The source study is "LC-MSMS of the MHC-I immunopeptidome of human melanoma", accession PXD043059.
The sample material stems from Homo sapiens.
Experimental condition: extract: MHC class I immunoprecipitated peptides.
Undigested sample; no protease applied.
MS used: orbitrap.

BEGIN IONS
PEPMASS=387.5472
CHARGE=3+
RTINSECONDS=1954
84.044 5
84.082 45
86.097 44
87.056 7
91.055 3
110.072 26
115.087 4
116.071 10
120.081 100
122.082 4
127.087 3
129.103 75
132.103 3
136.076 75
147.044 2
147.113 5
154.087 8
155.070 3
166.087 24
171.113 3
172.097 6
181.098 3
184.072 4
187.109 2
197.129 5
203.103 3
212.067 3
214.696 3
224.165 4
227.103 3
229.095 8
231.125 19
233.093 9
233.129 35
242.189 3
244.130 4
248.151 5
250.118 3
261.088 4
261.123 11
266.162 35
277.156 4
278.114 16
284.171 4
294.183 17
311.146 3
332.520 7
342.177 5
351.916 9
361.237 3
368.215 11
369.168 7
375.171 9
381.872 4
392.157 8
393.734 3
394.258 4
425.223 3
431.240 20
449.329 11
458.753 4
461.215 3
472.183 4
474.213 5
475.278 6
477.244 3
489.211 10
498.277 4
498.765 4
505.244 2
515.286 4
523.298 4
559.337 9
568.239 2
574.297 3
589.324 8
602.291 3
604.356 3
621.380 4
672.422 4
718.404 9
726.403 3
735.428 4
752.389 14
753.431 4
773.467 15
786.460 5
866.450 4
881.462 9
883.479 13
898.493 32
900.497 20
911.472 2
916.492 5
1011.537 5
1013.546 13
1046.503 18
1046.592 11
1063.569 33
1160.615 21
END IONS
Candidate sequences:
#1 PYNNLKHKF (99%)
Modifications: none | Theoretical neutral mass: 1159.6138 Da | Precursor mass error: +5.1 ppm | From protein: Cyclin-dependent kinase 10 (CDK10, Q15131) | Protein's organism: Homo sapiens | Observed mass: 1159.620 Da
Fragment assignments:
imm F	120.081
imm Y	136.076
imm K-NH3	84.082
imm L/I	86.097
a2+	233.129
int. KH	266.162
y8+	1063.569
imm H	110.072
y1+	166.087
p+	1160.615
y3+	431.240
y7+	900.497
y2+	294.183
int. YN	278.114
y7-NH3+	883.479
b2+	261.123
b4+	489.211
b3+	375.171
y4+	559.337
int. YNN	392.157
int. NN	229.095
imm N	87.056
y6+	786.460
int. NNL	342.177
y5+	672.422
b4-NH3+	472.183
b8++	498.277
p-NH3+++	381.872
y2-NH3+	277.156
int. KHK	394.258
y6++	393.734
b7-H2O++	425.223
a5+	574.297
a4+	461.215
b5+	602.291
int. YN-CO	250.118
int. LK	242.189
int. YNNL	505.244